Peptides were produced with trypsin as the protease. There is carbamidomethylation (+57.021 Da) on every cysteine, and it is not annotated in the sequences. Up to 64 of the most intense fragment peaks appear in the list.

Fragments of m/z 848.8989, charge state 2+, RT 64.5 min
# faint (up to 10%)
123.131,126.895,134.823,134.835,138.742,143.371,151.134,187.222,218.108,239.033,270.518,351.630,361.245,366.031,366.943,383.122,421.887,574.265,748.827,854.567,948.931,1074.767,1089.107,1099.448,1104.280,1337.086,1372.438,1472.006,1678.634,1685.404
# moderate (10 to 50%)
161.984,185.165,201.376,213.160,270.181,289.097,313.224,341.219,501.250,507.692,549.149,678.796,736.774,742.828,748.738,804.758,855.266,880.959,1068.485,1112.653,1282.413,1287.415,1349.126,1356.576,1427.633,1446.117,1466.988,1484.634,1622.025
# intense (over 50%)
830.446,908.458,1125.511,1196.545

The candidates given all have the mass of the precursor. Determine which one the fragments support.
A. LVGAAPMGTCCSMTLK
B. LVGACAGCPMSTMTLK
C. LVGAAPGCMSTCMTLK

Option B, LVGACAGCPMSTMTLK.

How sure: firm, 99%
Assigned peaks: a2 (185.165); b2 (213.160); b3 (270.181); int(GAC) (289.097); a4 (313.224); b4 (341.219); y3 (361.245); b5 (501.250); y12++ (678.796); y14++ (742.828); y8 (908.458); y9 (1068.485); y10 (1125.511); y11 (1196.545); y12 (1356.576); y14 (1484.634)